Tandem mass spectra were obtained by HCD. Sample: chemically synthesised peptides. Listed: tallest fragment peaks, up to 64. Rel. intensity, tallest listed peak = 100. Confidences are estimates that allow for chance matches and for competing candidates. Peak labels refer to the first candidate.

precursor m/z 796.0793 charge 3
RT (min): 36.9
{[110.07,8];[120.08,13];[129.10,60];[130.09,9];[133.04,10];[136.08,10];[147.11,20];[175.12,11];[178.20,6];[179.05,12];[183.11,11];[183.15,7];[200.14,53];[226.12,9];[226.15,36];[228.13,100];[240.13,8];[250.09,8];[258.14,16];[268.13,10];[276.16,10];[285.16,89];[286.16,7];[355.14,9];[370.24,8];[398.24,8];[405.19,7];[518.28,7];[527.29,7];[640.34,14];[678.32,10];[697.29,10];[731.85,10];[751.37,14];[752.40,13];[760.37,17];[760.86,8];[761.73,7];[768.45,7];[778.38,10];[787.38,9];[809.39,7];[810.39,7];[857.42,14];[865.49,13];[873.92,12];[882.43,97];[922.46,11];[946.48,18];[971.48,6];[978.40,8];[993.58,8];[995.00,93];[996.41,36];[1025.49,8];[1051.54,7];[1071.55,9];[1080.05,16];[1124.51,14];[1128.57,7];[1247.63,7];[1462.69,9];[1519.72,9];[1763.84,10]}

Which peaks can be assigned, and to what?
147.11 [y1 +K], 276.16 [y2 +E], 405.19 [y3 +E], 518.28 [y4 +L], 678.32 [y5 +C[Carbamidomethyl]], 996.41 [y8 +GTC[Carbamidomethyl]], 1124.51 [y9 +K], 1462.69 [y12 +PQI], 731.85 [y12++], 1519.72 [y13 +G], 760.37 [y13++], 1763.84 [y15 +PF], 882.43 [y15++], 946.48 [y16++ +K], 995.00 [y17++ +P], 1051.54 [y18++ +I], 1080.05 [y19++ +G], 228.13 [b2 +NL], 285.16 [b3 +G], 398.24 [b4 +I], 129.10 [y1-H2O], 130.09 [y1-NH3], 258.14 [y2-H2O], 978.40 [y8-H2O], 751.37 [y13-H2O++], 873.92 [y15-NH3++], 1071.55 [y19-NH3++], 268.13 [b3-NH3], 200.14 [a2], 370.24 [a4], 226.12 [int(PQ)], 226.15 [int(PK)], 527.29 [int(PKPFG)], 640.34 [int(PFGPQI)], 120.08 [F immonium], 133.04 [C(cam) immonium]

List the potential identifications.
NLGIPKPFGPQIKGTC[Carbamidomethyl]C[Carbamidomethyl]LEEK
P(correct): 99%
Close rivals: n/a

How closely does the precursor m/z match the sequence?
Calculation gives m/z 796.0801, hence an error of -1.0 ppm.

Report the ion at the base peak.
You are looking at b2 at m/z 228.13, which corresponds to the first 2 residues (NL), charge 1+.

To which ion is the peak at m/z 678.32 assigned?
Peak m/z 678.32 -> y5: the last 5 residues (CLEEK), charge 1+.